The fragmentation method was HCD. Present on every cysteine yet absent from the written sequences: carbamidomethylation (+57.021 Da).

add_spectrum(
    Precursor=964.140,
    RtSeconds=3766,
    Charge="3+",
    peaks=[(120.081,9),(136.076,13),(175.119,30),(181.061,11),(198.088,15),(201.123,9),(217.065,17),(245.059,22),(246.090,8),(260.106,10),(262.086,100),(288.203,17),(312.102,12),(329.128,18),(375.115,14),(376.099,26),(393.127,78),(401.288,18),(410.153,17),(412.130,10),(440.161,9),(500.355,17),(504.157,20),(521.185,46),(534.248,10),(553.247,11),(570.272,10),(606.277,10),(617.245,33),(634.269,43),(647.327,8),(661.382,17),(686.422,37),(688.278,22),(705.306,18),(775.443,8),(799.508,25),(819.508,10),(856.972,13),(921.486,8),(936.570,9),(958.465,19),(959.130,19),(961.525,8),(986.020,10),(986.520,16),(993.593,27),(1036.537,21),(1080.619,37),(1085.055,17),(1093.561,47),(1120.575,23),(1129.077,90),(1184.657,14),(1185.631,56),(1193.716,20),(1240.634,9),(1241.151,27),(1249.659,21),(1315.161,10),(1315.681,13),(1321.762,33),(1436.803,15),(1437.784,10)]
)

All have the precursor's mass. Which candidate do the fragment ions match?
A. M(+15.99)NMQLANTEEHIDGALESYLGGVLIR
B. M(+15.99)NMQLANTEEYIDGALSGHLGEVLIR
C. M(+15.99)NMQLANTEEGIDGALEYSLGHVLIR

The answer is B. Match counts for b and y ions: 18 for A, 28 for B and 18 for C.

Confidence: 0.98
Identified fragments: 136.076 Imm-Y, 175.119 y1, 198.088 b2-CH4SO, 201.123 internal-LS, 245.059 b2-NH3, 246.090 internal-NM, 260.106 internal-MQ, 262.086 b2, 288.203 y2, 329.128 b3-CH4SO, 375.115 b3-H2O, 376.099 b3-NH3, 393.127 b3, 401.288 y3, 500.355 y4, 504.157 b4-NH3, 521.185 b4, 570.272 b5-CH4SO, 606.277 a5, 617.245 b5-NH3, 634.269 b5, 661.382 y13^2, 686.422 y6, 688.278 b6-NH3, 705.306 b6, 775.443 y15^2, 799.508 y7, 856.972 y16^2, 921.486 y17^2, 936.570 y8, 958.465 parent-NH3^3, 986.020 y18^2, 986.520 y18^2 M+1, 993.593 y9, 1036.537 y19^2, 1080.619 y10, 1085.055 y20-NH3^2, 1093.561 y20^2, 1120.575 y21-NH3^2, 1129.077 y21^2, 1185.631 y22^2, 1193.716 y11, 1240.634 y23-H2O^2, 1241.151 y23-NH3^2, 1249.659 y23^2, 1315.161 y24^2, 1321.762 y13, 1436.803 y14